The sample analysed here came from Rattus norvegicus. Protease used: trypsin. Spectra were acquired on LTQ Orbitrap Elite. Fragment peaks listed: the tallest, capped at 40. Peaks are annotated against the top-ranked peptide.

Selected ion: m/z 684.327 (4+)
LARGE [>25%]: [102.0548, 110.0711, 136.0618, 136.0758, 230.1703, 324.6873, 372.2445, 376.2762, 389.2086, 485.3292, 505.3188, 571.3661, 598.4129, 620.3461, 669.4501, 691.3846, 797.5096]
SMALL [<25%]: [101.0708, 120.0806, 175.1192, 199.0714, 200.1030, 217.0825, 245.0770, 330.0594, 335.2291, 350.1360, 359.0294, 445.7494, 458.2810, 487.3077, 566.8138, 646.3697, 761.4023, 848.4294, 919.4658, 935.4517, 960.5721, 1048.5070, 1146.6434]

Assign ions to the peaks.
376.28 y1+ +K(tmt), 505.32 y2+ +E, 620.35 y3+ +D, 691.38 y4+ +A, 935.45 y6+ +DE, 372.24 b2+ +(tmt)-AA, 485.33 b3+ +L, 598.41 b4+ +L, 669.45 b5+ +A, 797.51 b6+ +Q, 960.57 b7+ +Y, 1146.64 b9+ +AD, 487.31 y2-H2O+, 200.10 internal AQ, 217.08 internal DE-CO, 245.08 internal DE, 350.14 internal YAD, 101.07 imm Q, 102.05 imm E, 136.08 imm Y, 230.17 tag ion

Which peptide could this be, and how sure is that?
1. (tmt)-AALLAQYADVT(ph)DEEDEADEK(tmt) [98%]

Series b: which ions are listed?
b2, b3, b4, b5, b6, b7 and b9.

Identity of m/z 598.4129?
The ion observed at m/z 598.4129 is b4+. It represents the first 4 residues (AALL), charge 1+.

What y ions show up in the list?
y1, y2, y3, y4 and y6.

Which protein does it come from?
Coiled-coil domain-containing protein 43 (Ccdc43, Q5BK07), residues 127 to 146.